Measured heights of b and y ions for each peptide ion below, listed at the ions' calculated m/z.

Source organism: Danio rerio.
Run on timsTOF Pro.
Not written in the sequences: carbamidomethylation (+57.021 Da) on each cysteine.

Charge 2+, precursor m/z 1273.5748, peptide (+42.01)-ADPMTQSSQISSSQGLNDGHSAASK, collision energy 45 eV
- 305.182 (19) y3+,
- 326.135 (35) b3+,
- 376.219 (72) y4+,
- 457.175 (100) b4+,
- 463.251 (96) y5+,
- 600.310 (39) y6+,
- 657.331 (47) y7+,
- 686.281 (21) b6+,
- 886.401 (77) y9+,
- 1271.597 (19) y13+,
- 1275.552 (74) b12+

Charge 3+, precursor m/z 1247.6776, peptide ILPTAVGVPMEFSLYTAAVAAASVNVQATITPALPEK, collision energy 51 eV
- 373.208 (100) y3+,
- 425.276 (84) b4+,
- 486.292 (90) y4+,
- 496.313 (20) b5+,
- 595.381 (80) b6+,
- 652.403 (90) b7+,
- 654.382 (76) y6+,
- 751.471 (40) b8+,
- 755.430 (20) y7+,
- 848.524 (76) b9+,
- 868.514 (38) y8+,
- 969.562 (82) y9+,
- 1040.599 (84) y10+,
- 1168.657 (36) y11+

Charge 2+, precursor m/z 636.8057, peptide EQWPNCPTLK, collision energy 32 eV
- 258.108 (23) b2+,
- 361.245 (25) y3+,
- 444.188 (11) b3+,
- 458.297 (32) y4+,
- 541.241 (16) b4+,
- 618.328 (75) y5+,
- 655.283 (60) b5+,
- 732.371 (23) y6+,
- 815.314 (25) b6+,
- 829.424 (100) y7+,
- 912.367 (35) b7+,
- 1015.503 (51) y8+